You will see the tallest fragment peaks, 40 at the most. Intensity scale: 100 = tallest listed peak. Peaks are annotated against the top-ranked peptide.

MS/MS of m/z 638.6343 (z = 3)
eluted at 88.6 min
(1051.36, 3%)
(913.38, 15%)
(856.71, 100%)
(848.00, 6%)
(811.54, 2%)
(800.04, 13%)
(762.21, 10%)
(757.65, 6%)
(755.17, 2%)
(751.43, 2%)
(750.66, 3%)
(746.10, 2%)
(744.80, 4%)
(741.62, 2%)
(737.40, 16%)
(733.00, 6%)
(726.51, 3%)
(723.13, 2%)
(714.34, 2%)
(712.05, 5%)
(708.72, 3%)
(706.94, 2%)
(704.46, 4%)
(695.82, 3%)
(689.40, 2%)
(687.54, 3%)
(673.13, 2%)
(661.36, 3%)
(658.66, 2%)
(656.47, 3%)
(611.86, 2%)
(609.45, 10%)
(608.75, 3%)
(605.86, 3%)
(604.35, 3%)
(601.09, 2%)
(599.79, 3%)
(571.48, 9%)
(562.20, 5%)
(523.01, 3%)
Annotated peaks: 1051.36: b8 | 800.04: b13++ | 856.71: b14++ | 571.48: b14+++ | 913.38: b15++ | 609.45: b15+++ | 762.21: b12-H2O++
Shortlist: {"DDDEERYQKQFSGLIA": "high, 90%"}
Modified residues: none
Formula: C82H124N22O31
Theoretical neutral mass: 1912.8803 Da
Error: +0.4 ppm
Matched intensity: 58%
Backbone bonds with an ion: 4 of 15
Measured neutral mass: 1912.881 Da
Order taken from the database: D1-Q8, K9-G13

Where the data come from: The sample was obtained from Schizosaccharomyces pombe OY26. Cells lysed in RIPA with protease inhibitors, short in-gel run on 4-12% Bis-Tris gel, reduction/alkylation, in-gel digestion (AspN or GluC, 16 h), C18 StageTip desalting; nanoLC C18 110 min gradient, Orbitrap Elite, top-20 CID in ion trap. Recorded for this sample: strain: oy26; material: whole cell lysate; extract: in-gel digest with AspN. The protease here was Asp-N. MS2 spectra: CID, acquired on LTQ Orbitrap Elite. Fragment m/z values are accurate only to about 0.5.